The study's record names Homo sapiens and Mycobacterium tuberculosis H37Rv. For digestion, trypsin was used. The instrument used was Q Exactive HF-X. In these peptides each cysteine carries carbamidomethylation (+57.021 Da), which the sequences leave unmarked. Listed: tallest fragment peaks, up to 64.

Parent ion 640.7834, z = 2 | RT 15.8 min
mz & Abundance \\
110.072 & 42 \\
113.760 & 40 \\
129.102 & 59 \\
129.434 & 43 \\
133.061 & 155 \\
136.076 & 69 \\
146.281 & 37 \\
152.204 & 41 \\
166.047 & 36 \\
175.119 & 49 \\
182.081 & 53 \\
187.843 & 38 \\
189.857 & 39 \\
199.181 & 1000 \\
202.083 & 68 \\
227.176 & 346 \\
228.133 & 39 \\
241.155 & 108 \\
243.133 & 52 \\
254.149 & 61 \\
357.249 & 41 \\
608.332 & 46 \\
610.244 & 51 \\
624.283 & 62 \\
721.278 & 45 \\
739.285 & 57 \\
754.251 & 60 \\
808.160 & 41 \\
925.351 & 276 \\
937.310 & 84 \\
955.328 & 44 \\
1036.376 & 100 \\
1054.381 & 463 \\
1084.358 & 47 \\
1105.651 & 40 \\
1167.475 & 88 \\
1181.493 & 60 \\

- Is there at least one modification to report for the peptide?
  No modifications to list.

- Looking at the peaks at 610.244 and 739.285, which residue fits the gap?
  The match is glutamate (E): gap 129.041, residue mass 129.043.

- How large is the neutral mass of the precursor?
  1279.552 Da, calculated as (m/z − 1.00728) × 2.

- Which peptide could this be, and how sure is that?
  * LLEGEECRMSG (99%)

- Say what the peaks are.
  610.244: y5
739.285: y6
925.351: y8
1167.475: y10
227.176: b2
721.278: y6-18
1036.376: y9-18
199.181: a2
243.133: LE internal

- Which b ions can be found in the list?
  b2.